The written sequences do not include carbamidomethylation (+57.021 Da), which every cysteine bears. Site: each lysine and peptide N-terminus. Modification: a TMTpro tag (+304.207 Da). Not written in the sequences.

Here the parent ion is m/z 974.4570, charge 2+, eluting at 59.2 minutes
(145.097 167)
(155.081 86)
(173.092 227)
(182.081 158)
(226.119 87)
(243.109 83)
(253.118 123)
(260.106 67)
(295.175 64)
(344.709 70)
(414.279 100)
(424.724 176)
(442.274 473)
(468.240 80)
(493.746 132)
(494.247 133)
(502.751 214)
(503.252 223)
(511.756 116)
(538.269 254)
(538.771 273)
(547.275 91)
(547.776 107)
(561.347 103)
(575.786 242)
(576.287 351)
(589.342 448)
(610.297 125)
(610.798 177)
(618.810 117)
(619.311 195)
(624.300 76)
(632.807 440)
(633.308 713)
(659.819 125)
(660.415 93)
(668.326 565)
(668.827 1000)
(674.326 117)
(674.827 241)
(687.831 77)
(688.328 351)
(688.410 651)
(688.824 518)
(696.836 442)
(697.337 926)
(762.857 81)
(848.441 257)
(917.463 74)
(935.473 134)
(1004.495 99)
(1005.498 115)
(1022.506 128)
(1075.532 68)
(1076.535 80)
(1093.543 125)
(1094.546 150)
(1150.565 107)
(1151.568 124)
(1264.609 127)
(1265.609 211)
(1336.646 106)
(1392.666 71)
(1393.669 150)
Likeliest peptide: HFVCSSAGNAGMATAY
Certainty: 99%
Share of listed intensity explained: 51% | Cleavages seen: 13 of 15 | Protein: L-serine dehydratase/L-threonine deaminase (Sds, Q8VBT2) | Residues: 59-74 | Protein's organism: Mus musculus | Neutral mass: 1946.899 Da | Specificity: one end was not made by the enzyme
Explained peaks:
182.081 y1
253.118 y2
442.274 b1
589.342 b2
688.410 b3
848.441 b4
935.473 b5
1022.506 b6
1093.543 b7
1150.565 b8
575.786 b8 2+
1264.609 b9
632.807 b9 2+
668.326 b10 2+
1392.666 b11
696.836 b11 2+
917.463 b5-H2O
1004.495 b6-H2O
1075.532 b7-H2O
687.831 b11-H2O 2+
688.328 b11-NH3 2+
414.279 a1
561.347 a2
660.415 a3
145.097 int. AT-CO
155.081 int. AT-H2O
173.092 int. AT
243.109 int. AGN
260.106 int. VC
688.824 b11-NH3 2+ iso1
1005.498 b6-H2O iso1
1076.535 b7-H2O iso1
1094.546 b7 iso1
1151.568 b8 iso1

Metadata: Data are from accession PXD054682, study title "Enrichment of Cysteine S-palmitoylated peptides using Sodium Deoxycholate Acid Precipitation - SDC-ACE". Species in the dataset: Acyrthosiphon pisum and Mus musculus. For digestion, trypsin was used. The technique used to fragment the peptides was HCD.